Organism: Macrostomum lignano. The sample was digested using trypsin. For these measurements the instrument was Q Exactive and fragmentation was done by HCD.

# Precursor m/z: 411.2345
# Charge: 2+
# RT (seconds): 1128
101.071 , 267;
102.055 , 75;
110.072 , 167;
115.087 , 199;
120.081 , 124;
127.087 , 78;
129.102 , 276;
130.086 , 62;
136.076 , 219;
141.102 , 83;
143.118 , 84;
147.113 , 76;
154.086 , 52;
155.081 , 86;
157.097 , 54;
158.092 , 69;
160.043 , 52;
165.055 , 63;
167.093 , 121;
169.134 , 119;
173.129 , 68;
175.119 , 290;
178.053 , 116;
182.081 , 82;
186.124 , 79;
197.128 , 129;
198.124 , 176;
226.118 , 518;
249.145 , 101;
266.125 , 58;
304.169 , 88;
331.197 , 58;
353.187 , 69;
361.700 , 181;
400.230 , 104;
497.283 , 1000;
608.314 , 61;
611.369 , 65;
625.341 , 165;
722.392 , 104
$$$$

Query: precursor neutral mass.
The value is 820.454 Da, the product of (m/z − 1.00728) and 2.

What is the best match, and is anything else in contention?
VPQPPQR (99%)

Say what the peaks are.
* 175.119 = y1
* 400.230 = y3
* 497.283 = y4
* 249.145 = y4^2+
* 625.341 = y5
* 722.392 = y6
* 361.700 = y6^2+
* 197.128 = b2
* 158.092 = y1-NH3
* 608.314 = y5-NH3
* 353.187 = y6-NH3^2+
* 169.134 = a2
* 198.124 = internal PQ-CO
* 226.118 = internal PQ
* 101.071 = immonium Q

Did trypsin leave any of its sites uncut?
Missed cleavages: none.

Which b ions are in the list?
b2.

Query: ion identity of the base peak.
m/z 497.283 is due to y4, that is, the last 4 residues (PPQR), charge 1+.

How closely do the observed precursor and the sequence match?
Using the theoretical m/z of 411.2350, one obtains an error of -1.3 ppm.